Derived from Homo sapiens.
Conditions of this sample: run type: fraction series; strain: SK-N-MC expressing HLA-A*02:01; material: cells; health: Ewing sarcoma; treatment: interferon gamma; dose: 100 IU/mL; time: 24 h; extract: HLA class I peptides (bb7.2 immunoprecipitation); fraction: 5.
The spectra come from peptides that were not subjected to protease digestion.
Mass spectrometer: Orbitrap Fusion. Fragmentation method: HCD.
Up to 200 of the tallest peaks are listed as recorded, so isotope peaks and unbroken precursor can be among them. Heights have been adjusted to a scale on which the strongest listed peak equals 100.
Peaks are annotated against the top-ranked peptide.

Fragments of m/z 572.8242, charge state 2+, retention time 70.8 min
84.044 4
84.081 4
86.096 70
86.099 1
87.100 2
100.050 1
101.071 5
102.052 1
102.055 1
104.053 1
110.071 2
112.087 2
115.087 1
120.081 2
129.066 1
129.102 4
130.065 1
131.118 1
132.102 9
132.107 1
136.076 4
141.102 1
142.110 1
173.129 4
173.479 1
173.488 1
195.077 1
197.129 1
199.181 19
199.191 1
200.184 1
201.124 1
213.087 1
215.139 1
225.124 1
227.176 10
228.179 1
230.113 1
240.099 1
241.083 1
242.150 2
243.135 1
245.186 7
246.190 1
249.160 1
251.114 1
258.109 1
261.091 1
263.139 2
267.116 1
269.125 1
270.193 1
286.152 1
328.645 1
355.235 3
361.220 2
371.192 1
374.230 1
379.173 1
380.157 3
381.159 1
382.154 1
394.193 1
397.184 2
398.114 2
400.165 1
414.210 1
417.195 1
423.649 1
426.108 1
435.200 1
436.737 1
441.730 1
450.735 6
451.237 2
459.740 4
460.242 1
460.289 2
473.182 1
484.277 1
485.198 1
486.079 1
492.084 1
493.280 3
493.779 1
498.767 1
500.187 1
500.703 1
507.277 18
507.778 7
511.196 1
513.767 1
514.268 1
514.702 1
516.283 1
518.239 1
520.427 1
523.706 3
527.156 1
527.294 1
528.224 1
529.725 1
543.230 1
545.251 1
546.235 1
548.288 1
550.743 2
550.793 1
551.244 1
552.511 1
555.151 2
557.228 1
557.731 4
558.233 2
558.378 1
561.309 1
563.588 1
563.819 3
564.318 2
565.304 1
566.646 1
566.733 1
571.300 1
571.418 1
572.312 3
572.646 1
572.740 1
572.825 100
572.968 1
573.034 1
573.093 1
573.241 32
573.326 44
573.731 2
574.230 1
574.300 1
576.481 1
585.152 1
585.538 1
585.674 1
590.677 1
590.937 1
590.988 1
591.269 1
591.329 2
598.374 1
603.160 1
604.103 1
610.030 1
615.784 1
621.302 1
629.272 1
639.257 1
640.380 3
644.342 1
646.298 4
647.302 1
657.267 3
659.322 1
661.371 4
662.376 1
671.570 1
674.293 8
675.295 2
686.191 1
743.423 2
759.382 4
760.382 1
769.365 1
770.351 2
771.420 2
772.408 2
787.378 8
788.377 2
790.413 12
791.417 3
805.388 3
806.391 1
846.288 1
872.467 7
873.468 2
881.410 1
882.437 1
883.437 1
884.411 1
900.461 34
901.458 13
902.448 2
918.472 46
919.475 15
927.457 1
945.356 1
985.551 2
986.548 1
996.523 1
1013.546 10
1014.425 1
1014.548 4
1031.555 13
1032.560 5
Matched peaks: y1 (132.10), y2 (245.19), y3 (374.23), y5 (661.37), y6 (790.41), y7 (918.47), y7^2 (459.74), y8 (1031.56), y8^2 (516.28), b2 (227.18), b3 (355.24), b4 (484.28), b5 (640.38), b6 (771.42), b7 (900.46), b7^2 (450.74), b8 (1013.55), b8^2 (507.28), y5-NH3 (644.34), y6-H2O (772.41), b7-NH3 (883.44), b7-H2O^2 (441.73), b8-NH3 (996.52), b8-NH3^2 (498.77), a2 (199.18), a6 (743.42), a7 (872.47), a8 (985.55), p-H2O^2 (563.82), p^2 (572.83), int EL-CO (215.14), int EL-H2O (225.12), int QE-CO (230.11), int QE-H2O (240.10), int LQ (242.15), int EL (243.14), int QE (258.11), int ME (261.09), int ER (286.15), int LQE (371.19), int QER (414.21), int ERM (417.20), int LQER (527.29), int QERM (545.25), int ERME (546.24), imm(E-H2O) (84.04), imm(L/I) (86.10), imm(Q) (101.07), imm(E) (102.06), imm(M) (104.05), imm(R-NH3) (112.09), imm(L/I) 13C (87.10), a2 13C (200.18), b2 13C (228.18), y2 13C (246.19), b7^2 13C (451.24), y7^2 13C (460.24), b8^2 13C (507.78), p-H2O^2 13C (564.32), y5 13C (662.38), y6 13C (791.42), a7 13C (873.47), b7 13C (901.46), y7 13C (919.48), a8 13C (986.55), b8 13C (1014.55), y8 13C (1032.56)
Ranked matches: {"ILQERMELL": 0.99}
Molecular formula: C50H89N13O15S
Calculated monoisotopic mass: 1143.6322 Da
Backbone bonds with an ion: 8 of 8
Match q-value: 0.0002
Protein match: Janus kinase and microtubule-interacting protein 2 (JAKMIP2, Q96AA8)
Species: Homo sapiens
Neutral mass: 1143.634 Da